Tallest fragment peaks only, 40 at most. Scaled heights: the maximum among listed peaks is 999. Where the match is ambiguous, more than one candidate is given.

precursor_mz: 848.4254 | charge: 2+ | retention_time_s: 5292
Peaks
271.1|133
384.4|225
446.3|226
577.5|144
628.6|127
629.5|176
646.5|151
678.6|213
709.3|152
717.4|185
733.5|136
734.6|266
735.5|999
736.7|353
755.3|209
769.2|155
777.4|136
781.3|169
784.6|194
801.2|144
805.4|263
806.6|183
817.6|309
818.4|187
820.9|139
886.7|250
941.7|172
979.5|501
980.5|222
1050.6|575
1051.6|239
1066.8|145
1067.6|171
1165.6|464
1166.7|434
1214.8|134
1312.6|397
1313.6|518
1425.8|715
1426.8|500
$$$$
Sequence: (+43.01)-VKLFDAEDGTMSALR
P(correct): 50%
Runners-up: VK(+43.01)LFDAEDGTMSALR [40%]
The fragments leave the site open.
Precursor neutral mass: 1694.836 Da
Peak identities under the best match: 271.1 = b2; 384.4 = b3; 446.3 = y4; 577.5 = y5; 628.6 = b5-H2O; 629.5 = b5-NH3; 646.5 = b5; 678.6 = y6; 717.4 = b6 or y7-H2O; 735.5 = y7; 736.7 = y7 iso1; 777.4 = y14++; 979.5 = y9; 980.5 = y9 iso1; 1050.6 = y10; 1051.6 = y10 iso1; 1165.6 = y11; 1312.6 = y12; 1425.8 = y13; 1426.8 = y13 iso1

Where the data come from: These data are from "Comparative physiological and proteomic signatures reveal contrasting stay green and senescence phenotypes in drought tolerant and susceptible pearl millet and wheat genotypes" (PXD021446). Species listed for the study: Triticum aestivum and [Pennisetum] glaucum subsp. monodii. Recorded for this sample: extract: total protein, SDS-PAGE pre-fractionated, in-gel tryptic digest. Digestion enzyme: trypsin. Acquired on LTQ Orbitrap Elite with CID. Fragment masses are of low resolution, good to about 0.5 m/z.